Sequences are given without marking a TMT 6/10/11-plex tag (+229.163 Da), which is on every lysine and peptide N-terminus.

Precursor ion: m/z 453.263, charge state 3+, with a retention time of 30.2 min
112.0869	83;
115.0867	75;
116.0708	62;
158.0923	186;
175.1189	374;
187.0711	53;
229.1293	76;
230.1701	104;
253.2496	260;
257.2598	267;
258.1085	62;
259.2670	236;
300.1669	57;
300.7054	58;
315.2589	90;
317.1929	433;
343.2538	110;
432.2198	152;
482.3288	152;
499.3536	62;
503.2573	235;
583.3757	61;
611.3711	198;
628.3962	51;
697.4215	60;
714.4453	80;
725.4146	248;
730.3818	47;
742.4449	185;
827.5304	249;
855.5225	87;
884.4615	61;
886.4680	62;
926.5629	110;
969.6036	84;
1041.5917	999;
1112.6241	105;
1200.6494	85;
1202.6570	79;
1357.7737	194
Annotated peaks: 175.1189 is y1, 317.1929 is y3, 432.2198 is y4, 503.2573 is y5, 730.3818 is y7, 343.2538 is b1, 499.3536 is b2, 628.3962 is b3, 742.4449 is b4, 855.5225 is b5, 926.5629 is b6, 1041.5917 is b7, 1112.6241 is b8, 158.0923 is y1-NH3, 229.1293 is y2-NH3, 300.1669 is y3-NH3, 482.3288 is b2-NH3, 611.3711 is b3-NH3, 725.4146 is b4-NH3, 315.2589 is a1, 714.4453 is a4, 827.5304 is a5, 1357.7737 is precursor, 187.0711 is int. AD, 258.1085 is int. ADA, 112.0869 is immonium R-NH3, 230.1701 is cleaved tag
Possible identities:
1) IRENIADAAR 0.99
Molecular formula: C54[13C]4H101N18[15N]O18 | Calculated mass: 1356.7677 Da | Matched intensity: 77% | Backbone bonds with an ion: 9 of 9 | Observed mass: 1356.767 Da

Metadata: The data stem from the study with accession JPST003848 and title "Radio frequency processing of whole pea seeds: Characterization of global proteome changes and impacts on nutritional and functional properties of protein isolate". The sample was prepared from Lathyrus oleraceus subsp. oleraceus. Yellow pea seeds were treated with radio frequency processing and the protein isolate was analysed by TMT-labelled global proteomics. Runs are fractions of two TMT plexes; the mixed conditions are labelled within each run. Sample details: material: seed protein isolate. The peptides come from proteins digested with trypsin. Instrument used: Q Exactive.